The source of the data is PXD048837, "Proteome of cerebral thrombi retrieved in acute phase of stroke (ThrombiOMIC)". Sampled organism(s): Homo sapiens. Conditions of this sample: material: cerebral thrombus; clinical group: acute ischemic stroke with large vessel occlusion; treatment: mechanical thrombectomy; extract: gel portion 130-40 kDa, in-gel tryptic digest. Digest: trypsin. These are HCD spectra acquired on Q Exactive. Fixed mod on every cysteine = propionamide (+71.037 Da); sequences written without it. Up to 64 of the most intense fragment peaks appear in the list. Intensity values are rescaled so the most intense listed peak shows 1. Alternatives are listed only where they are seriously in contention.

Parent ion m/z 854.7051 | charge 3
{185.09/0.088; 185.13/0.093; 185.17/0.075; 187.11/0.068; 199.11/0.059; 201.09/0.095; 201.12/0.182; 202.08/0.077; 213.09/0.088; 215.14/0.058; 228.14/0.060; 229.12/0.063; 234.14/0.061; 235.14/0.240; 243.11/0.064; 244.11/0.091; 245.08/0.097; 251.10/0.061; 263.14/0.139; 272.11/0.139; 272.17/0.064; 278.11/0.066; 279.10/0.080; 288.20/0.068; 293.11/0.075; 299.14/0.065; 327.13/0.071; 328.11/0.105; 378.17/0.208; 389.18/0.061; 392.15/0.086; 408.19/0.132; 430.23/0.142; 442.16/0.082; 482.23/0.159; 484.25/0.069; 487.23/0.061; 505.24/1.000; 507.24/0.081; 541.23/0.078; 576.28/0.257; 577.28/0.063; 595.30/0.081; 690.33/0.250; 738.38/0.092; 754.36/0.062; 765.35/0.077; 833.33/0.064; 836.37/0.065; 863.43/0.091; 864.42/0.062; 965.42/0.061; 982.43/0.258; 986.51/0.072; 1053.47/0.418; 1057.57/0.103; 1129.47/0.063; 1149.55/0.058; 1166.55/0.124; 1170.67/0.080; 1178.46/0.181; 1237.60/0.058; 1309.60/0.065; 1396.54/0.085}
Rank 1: VYDYYETDEFAIAEYNAPCSK
Chance of being right: 0.99
Not ruled out: none found
Modifications: only the fixed ones | Formula: C116H160N24O40S | Calculated monoisotopic mass: 2561.0944 Da | Share of listed intensity explained: 63% | Bonds covered: 14 of 20 | From protein: Alpha-2-macroglobulin (A2M, P01023) | Organism: Homo sapiens | Residues whose order the peaks leave open: V1-Y2, Y5-E6, T7-E9, E14-Y15, S20-K21
Fragment assignments: 505.24: y4 | 1053.47: y9 | 982.43: y8 | 576.28: y5 | 690.33: y6 | 235.14: a2 | 378.17: b3 | 1178.46: b9 | 272.11: int PC | 263.14: b2 | 408.19: y3 | 1166.55: y10 | 245.08: int DE | 201.09: int AE | 185.13: int AI | 244.11: int PC-28 | 392.15: int DEF | 442.16: int YDY | 279.10: int YD | 541.23: b4 | 293.11: int YE | 327.13: int YY | 278.11: int YN | 836.37: y7-17 | 299.14: int YY-28 | 833.33: b6 | 487.23: y4-18 | 234.14: y2 | 251.10: int YD-28 | 1237.60: y11